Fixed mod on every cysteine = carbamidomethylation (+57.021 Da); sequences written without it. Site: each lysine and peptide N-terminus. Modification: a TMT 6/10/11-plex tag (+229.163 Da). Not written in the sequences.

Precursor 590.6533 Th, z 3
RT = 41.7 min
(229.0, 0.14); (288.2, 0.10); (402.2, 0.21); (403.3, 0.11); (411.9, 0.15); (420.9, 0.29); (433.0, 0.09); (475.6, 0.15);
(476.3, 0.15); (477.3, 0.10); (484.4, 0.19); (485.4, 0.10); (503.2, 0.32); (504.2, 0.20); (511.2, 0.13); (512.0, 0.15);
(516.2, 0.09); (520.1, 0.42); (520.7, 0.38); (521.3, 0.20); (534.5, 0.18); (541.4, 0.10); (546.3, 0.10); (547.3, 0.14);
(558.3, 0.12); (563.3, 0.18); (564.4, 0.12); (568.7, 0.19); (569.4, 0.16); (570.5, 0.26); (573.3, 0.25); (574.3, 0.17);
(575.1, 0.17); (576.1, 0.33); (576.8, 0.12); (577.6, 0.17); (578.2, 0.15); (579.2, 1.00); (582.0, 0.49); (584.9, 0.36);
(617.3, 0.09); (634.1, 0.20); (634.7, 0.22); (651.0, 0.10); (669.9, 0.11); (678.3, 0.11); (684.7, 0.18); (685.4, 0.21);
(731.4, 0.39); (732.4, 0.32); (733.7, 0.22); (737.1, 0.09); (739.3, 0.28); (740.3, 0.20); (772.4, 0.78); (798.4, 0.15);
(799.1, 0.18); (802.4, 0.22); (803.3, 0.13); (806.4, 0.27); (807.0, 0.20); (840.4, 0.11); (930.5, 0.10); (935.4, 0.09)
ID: YQAFTQADLTNLR, confident
Modified residues: only the fixed ones; Share of listed intensity explained: 23%; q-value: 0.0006; Species: Escherichia coli
Ion assignments:
(229.0, 0.14) (unassigned); (288.2, 0.10) (y2); (402.2, 0.21) (y3); (403.3, 0.11) (unassigned); (411.9, 0.15) (unassigned); (420.9, 0.29) (unassigned); (433.0, 0.09) (unassigned); (475.6, 0.15) (unassigned);
(476.3, 0.15) (unassigned); (477.3, 0.10) (unassigned); (484.4, 0.19) (unassigned); (485.4, 0.10) (unassigned); (503.2, 0.32) (y4); (504.2, 0.20) (unassigned); (511.2, 0.13) (unassigned); (512.0, 0.15) (unassigned);
(516.2, 0.09) (y9++); (520.1, 0.42) (b7++); (520.7, 0.38) (unassigned); (521.3, 0.20) (unassigned); (534.5, 0.18) (unassigned); (541.4, 0.10) (unassigned); (546.3, 0.10) (unassigned); (547.3, 0.14) (unassigned);
(558.3, 0.12) (unassigned); (563.3, 0.18) (unassigned); (564.4, 0.12) (unassigned); (568.7, 0.19) (unassigned); (569.4, 0.16) (unassigned); (570.5, 0.26) (unassigned); (573.3, 0.25) (unassigned); (574.3, 0.17) (unassigned);
(575.1, 0.17) (unassigned); (576.1, 0.33) (unassigned); (576.8, 0.12) (unassigned); (577.6, 0.17) (unassigned); (578.2, 0.15) (unassigned); (579.2, 1.00) (unassigned); (582.0, 0.49) (unassigned); (584.9, 0.36) (prec-H2O+++);
(617.3, 0.09) (unassigned); (634.1, 0.20) (unassigned); (634.7, 0.22) (unassigned); (651.0, 0.10) (unassigned); (669.9, 0.11) (unassigned); (678.3, 0.11) (unassigned); (684.7, 0.18) (b10++); (685.4, 0.21) (unassigned);
(731.4, 0.39) (y6); (732.4, 0.32) (unassigned); (733.7, 0.22) (unassigned); (737.1, 0.09) (unassigned); (739.3, 0.28) (b4); (740.3, 0.20) (unassigned); (772.4, 0.78) (unassigned); (798.4, 0.15) (b12++);
(799.1, 0.18) (unassigned); (802.4, 0.22) (y7); (803.3, 0.13) (y7 isotope); (806.4, 0.27) (unassigned); (807.0, 0.20) (unassigned); (840.4, 0.11) (b5); (930.5, 0.10) (y8); (935.4, 0.09) (unassigned)

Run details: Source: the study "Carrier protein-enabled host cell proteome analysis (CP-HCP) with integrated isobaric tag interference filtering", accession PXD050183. The sample derives from Escherichia coli. Experimental condition: strain: DH5-alpha; material: cell lysate digest; medium: LB broth. The digesting enzyme was trypsin. Fragment spectra were generated by CID and measured on Orbitrap Fusion. Expect fragment mass errors of up to 0.5 m/z.